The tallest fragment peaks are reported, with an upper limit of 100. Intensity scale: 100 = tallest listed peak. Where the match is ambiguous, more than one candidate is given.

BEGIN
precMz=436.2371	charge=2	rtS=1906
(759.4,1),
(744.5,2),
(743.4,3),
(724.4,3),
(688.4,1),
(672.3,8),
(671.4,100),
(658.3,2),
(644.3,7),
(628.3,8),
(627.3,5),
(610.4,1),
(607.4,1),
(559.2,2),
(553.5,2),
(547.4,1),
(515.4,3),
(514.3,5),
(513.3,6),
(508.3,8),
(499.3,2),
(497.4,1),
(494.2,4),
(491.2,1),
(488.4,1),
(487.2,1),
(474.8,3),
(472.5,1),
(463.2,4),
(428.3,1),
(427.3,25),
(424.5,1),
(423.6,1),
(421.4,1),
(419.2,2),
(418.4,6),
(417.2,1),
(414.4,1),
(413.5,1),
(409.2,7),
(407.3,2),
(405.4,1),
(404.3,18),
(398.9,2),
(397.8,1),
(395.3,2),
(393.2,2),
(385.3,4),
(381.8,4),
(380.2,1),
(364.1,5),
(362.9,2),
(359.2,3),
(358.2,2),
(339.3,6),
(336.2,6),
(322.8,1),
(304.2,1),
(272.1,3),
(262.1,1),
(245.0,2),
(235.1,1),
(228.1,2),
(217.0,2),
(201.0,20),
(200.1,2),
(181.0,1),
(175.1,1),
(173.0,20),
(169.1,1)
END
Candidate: TVYVFSR
Estimated probability: 99%
Modified residues: none
Theoretical neutral mass: 870.4600 Da
Precursor error: -0.4 ppm
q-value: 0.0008
Order taken from the database: T1-V2, F5-R7
Fragment annotation: y3 +FSR = 409.2 | y4 +V = 508.3 | y5 +Y = 671.4 | b2 +TV = 201.0 | b3 +Y = 364.1 | b4 +V = 463.2 | y2-NH3 = 245.0 | a2 = 173.0 | prec-H2O++ = 427.3 | y5 isotope = 672.3

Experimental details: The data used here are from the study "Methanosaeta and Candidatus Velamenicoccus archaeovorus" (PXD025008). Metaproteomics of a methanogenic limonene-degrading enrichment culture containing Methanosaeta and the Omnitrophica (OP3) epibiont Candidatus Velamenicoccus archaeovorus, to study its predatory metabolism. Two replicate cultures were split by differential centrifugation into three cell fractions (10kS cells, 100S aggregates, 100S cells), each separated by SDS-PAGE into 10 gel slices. Recorded for this sample: run type: fraction series; organism: Methanosaeta and Candidatus Velamenicoccus archaeovorus (enrichment culture); material: cells; medium: methanogenic medium with limonene as carbon source; extract: 10 000 S pellet (10kS cells); fraction: gel slice 02. Digestion enzyme: trypsin. Spectra from LTQ Orbitrap Velos, fragmentation method CID. Fragment masses are of low resolution, good to about 0.5 m/z.